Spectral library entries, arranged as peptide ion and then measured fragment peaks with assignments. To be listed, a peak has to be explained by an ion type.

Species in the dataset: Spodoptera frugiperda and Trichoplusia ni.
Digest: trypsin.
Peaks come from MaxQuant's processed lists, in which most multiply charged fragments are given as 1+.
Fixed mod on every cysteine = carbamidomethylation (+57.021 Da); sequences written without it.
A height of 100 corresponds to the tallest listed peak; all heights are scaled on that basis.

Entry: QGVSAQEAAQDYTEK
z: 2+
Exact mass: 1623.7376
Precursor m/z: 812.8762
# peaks
129.102=33 y1-H2O
130.086=20 y1-NH3
136.076=20 imm(Y)
141.066=16 int. SA-H2O
147.113=40 y1
159.077=19 int. SA
168.077=45 b2-H2O
169.061=19 b2-NH3
186.087=93 b2
200.103=28 int. AQ
258.109=22 int. QE
258.145=33 y2-H2O
267.145=21 b3-H2O
268.128=82 b3-NH3
276.155=27 y2
285.156=100 b3
287.136=18 int. SAQ
315.130=16 int. AQD
329.146=20 int. AQE
355.161=41 b4-NH3
377.203=55 y3
540.267=64 y4
655.294=49 y5
766.325=19 y6-NH3
783.351=34 y6
854.388=61 y7
925.425=68 y8
1054.468=54 y9
1067.475=22 b11-H2O
1164.515=15 y10-H2O
1165.502=41 y10-NH3
1182.526=21 y10
1253.564=23 y11
1340.596=43 y12
ID confidence: 99%

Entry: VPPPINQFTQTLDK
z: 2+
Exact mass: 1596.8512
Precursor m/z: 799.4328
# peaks
120.081=27 imm(F)
129.102=59 y1-H2O
130.086=18 y1-NH3
147.113=32 y1
169.133=67 a2
195.113=8 int. PP
197.128=42 b2
262.140=22 y2
375.223=6 y3
476.272=6 y4
697.364=8 int. PPINQF
705.380=6 y6
1304.682=43 y11
1384.727=10 y12-NH3
1401.734=100 y12
1498.786=39 y13
ID confidence: 99%

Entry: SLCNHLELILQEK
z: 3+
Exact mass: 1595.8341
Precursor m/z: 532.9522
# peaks
110.072=13 imm(H)
129.102=11 y1-H2O
130.086=8 y1-NH3
133.043=7 imm(C(cam))
147.113=10 y1
173.128=100 a2
201.123=11 b2
240.098=6 int. QE-H2O
242.150=10 int. LQ
258.108=7 int. QE
258.145=11 y2-H2O
276.155=9 y2
386.203=6 y3-H2O
387.187=10 y3-NH3
412.139=11 int. CNH
517.298=14 y4
525.223=6 int. LCNH
630.382=6 y5
872.508=7 y7
985.592=6 y8
1122.651=7 y9
ID confidence: 99%

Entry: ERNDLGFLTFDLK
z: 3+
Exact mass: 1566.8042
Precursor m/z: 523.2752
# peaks
120.081=100 imm(F)
129.102=18 y1-H2O
130.086=8 y1-NH3
147.113=18 y1
177.102=15 int. GF-CO
187.144=5 int. LT-CO
205.097=5 int. GF
215.139=9 int. LT
260.197=33 y2
364.150=27 int. TFD
375.225=10 y3
477.236=7 int. LTFD
497.208=9 b4-H2O
515.221=49 b4
600.311=7 a5
623.341=32 y5
628.306=7 b5
657.333=6 a6
667.314=6 b6-H2O
685.326=46 b6
736.423=17 y6
804.400=27 a7
832.393=26 b7
ID confidence: 99%

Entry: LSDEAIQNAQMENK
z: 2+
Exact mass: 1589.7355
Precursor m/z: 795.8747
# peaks
129.102=73 y1-H2O
130.086=22 y1-NH3
147.113=38 y1
173.128=37 a2
201.087=45 int. EA
201.123=32 b2
203.066=44 int. SD
242.150=24 int. IQ
245.076=69 int. DE
261.088=28 int. ME
261.155=86 y2
298.139=44 b3-H2O
314.144=29 int. QNA
316.112=93 int. DEA
316.149=44 b3
332.108=46 int. SDE
372.187=39 y3-H2O
390.198=31 y3
403.145=100 int. SDEA
445.191=26 b4
488.234=27 a5
498.213=25 b5-H2O
516.229=49 b5
521.239=75 y4
632.268=25 y5-NH3
649.297=30 y5
720.333=48 y6
834.374=77 y7
945.407=88 y8-NH3
962.434=67 y8
1075.519=65 y9
1146.556=35 y10
ID confidence: 99%

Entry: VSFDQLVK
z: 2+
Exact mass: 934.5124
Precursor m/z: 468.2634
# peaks
120.081=98 imm(F)
129.102=28 y1-H2O
130.086=27 y1-NH3
147.113=50 y1
159.113=100 a2
187.108=50 b2
207.113=32 int. SF-CO
235.107=26 int. SF
242.150=11 int. QL
244.093=33 int. DQ
246.181=29 y2
263.103=11 int. FD
350.134=18 int. SFD
357.177=33 int. DQL
359.265=26 y3
391.161=59 int. FDQ
470.298=24 y4-NH3
478.193=30 int. SFDQ
487.323=28 y4
504.245=28 int. FDQL
602.350=33 y5
749.418=60 y6
836.450=98 y7
ID confidence: 99%